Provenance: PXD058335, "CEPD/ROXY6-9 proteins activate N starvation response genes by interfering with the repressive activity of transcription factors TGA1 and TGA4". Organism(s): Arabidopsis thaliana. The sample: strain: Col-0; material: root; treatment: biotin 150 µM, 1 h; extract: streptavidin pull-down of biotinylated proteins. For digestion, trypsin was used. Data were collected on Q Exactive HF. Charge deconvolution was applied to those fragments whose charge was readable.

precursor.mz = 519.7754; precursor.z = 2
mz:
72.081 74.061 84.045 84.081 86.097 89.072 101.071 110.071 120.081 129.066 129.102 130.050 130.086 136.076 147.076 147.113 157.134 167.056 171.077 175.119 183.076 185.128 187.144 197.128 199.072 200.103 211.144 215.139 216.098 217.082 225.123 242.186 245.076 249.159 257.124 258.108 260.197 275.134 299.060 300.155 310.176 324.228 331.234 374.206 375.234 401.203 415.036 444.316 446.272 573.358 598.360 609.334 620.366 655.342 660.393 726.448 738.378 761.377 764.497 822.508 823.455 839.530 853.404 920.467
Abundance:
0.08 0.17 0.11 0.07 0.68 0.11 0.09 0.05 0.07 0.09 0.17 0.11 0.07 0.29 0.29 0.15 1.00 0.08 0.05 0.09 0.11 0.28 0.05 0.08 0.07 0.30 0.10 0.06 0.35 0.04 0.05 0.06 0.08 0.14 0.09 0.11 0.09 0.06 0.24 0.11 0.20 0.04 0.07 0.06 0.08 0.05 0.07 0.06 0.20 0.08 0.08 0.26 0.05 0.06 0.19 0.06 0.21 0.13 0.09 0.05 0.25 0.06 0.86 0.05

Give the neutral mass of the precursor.
Neutral mass = 2 × (m/z − 1.00728) = 1037.536 Da.

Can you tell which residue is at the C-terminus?
Lysine, K.

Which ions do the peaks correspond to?
147.113 y1 +K | 260.197 y2 +L | 331.234 y3 +A | 444.316 y4 +L | 573.358 y5 +E | 660.393 y6 +S | 823.455 y7 +Y | 216.098 b2 +TN | 129.102 y1-H2O | 130.086 y1-NH3 | 242.186 y2-H2O | 920.467 y8-NH3 | 199.072 b2-NH3 | 74.061 a1 | 401.203 SELA internal | 84.045 immonium E-H2O | 84.081 immonium K-NH3 | 86.097 immonium L/I | 136.076 immonium Y

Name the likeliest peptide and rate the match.
* TNYSELALK, near certain, 99%

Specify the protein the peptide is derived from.
Acetyl-CoA carboxylase 1 (ACC1, Q38970), residues 987 to 995 (other genes whose proteins hold it: 3).

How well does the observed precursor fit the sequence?
By calculation the m/z is 519.7769, which means an error of -3.0 ppm.

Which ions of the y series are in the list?
y1, y2, y3, y4, y5, y6 and y7.

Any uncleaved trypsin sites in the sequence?
None.